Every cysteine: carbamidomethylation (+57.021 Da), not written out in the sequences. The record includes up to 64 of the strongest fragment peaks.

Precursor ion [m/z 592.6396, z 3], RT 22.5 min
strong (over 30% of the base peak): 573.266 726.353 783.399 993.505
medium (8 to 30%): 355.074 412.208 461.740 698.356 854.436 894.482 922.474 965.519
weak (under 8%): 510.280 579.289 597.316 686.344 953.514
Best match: NRPAASEPVAPLPAN[+0.9840]DR
Certainty: 0.85
Also possible: nothing close
Molecular formula: C75H122N24O26 | Calculated mass: 1774.8962 Da | Error: +0.4 ppm | Share of listed intensity explained: 95% | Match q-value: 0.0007 | Neutral mass: 1774.897 Da
What each peak is:
726.35,b7
783.40,y7
573.27,y5
993.51,b10
922.47,b9
965.52,a10
854.44,y8
412.21,b8^2+
894.48,a9
698.36,a7
461.74,b9^2+
597.32,b6
686.34,y6
510.28,b5
953.51,y9
579.29,b6-H2O

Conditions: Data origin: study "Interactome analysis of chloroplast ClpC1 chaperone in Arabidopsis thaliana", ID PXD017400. Species: Arabidopsis thaliana. The protease here was trypsin. Spectrometer: Q Exactive.